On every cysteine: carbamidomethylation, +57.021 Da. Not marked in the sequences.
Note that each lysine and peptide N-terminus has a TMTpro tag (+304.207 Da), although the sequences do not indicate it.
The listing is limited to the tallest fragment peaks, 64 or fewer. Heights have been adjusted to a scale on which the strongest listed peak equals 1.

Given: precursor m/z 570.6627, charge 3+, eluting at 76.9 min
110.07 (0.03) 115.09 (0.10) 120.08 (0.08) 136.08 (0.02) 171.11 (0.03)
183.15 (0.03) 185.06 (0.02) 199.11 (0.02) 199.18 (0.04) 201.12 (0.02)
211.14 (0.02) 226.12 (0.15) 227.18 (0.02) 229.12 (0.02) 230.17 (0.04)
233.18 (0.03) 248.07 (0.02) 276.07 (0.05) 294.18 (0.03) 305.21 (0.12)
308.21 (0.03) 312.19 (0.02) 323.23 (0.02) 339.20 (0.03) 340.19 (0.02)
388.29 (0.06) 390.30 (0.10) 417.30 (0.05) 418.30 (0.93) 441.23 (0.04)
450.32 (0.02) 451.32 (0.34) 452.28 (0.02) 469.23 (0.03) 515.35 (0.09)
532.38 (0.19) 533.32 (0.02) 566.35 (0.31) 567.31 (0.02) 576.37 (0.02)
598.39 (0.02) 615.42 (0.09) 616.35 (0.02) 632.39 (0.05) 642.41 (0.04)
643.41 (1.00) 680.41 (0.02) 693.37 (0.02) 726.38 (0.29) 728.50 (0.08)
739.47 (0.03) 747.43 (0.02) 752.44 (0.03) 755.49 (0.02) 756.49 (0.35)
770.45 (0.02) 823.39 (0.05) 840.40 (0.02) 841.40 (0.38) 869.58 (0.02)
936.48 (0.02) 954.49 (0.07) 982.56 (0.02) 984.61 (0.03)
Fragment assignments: y_1 +K = 451.32 | y_2 +D = 566.35 | y_3 +C = 726.38 | y_4 +D = 841.40 | y_5 +L = 954.49 | b_1 +L = 418.30 | b_2 +P = 515.35 | b_3 +Q = 643.41 | b_4 +L = 756.49 | b_5 +L = 869.58 | b_6 +D = 984.61 | y_4-H2O = 823.39 | y_5-H2O = 936.48 | b_4-NH3 = 739.47 | a_1 = 390.30 | a_3 = 615.42 | a_4 = 728.50 | int LL-CO = 199.18 | int LD-CO = 201.12 | int PQ = 226.12 | int LL = 227.18 | int LD = 229.12 | int DC-CO = 248.07 | int DC = 276.07 | int PQL = 339.20 | int PQLL = 452.28 | int PQLLD = 567.31 | cleaved tag = 305.21
Match: LPQLLDCDK, 99%
PTMs: only the fixed ones
Chemical formula: C63[13C]14H130N14[15N]4O22S
Share of listed intensity explained: 79%
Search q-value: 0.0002
Protein match: Polypeptide N-acetylgalactosaminyltransferase (Galnt17, A0A9K3Y768)
Organism: Rattus norvegicus
Order taken from the database: none

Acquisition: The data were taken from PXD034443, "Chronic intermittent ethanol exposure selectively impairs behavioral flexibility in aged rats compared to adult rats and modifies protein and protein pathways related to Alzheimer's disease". Sample species: Rattus norvegicus. Recorded for this sample: material: hippocampus; time: aged (70 weeks old at start); tmt mix: ethanol gavage and water gavage rats; fraction: 9. The proteins were cleaved with trypsin. MS/MS acquired on Q Exactive HF.